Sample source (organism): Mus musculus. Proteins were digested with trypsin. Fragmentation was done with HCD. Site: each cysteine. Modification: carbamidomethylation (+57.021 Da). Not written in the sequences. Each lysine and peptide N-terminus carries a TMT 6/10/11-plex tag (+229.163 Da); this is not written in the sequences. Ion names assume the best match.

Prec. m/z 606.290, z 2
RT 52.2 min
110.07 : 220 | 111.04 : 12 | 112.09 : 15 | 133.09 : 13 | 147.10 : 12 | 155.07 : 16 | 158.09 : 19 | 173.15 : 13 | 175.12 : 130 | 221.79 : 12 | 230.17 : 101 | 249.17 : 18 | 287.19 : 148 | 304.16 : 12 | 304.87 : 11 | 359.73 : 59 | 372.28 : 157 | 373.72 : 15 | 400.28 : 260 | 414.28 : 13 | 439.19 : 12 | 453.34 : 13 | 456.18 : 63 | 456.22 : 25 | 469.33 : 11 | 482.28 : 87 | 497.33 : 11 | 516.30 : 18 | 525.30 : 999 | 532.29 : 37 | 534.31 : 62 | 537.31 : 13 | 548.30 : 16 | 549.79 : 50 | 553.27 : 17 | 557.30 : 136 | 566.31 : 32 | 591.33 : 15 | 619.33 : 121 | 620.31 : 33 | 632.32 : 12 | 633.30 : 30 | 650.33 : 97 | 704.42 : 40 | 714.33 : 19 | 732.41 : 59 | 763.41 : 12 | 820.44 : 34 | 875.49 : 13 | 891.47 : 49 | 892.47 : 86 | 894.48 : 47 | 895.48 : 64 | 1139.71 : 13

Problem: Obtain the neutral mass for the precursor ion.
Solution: Using (m/z − 1.00728) × 2, the mass is 1210.565 Da.

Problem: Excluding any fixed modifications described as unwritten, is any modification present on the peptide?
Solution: Yes, this peptide has phosphorylation on S5 and oxidation on M6.

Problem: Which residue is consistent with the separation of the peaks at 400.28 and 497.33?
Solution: Peak-to-peak difference 97.05; matches proline (P), residue mass 97.05.

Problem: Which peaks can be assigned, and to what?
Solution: 175.12 [y1 +R], 304.16 [y2 +E], 287.19 [b1 +G], 400.28 [b2 +L], 497.33 [b3 +P], 158.09 [y1-NH3], 714.33 [y6-H3PO4], 372.28 [a2], 469.33 [a3], 557.30 [p-H3PO4++], 112.09 [imm. R-NH3], 230.17 [tag ion]

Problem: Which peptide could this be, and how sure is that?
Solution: GLPPS(+79.97)M(+15.99)ER
Match confidence: 0.99

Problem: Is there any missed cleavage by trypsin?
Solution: No missed cleavages.

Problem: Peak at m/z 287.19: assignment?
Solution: Peak m/z 287.19 -> b1: the first residue (G), charge 1+.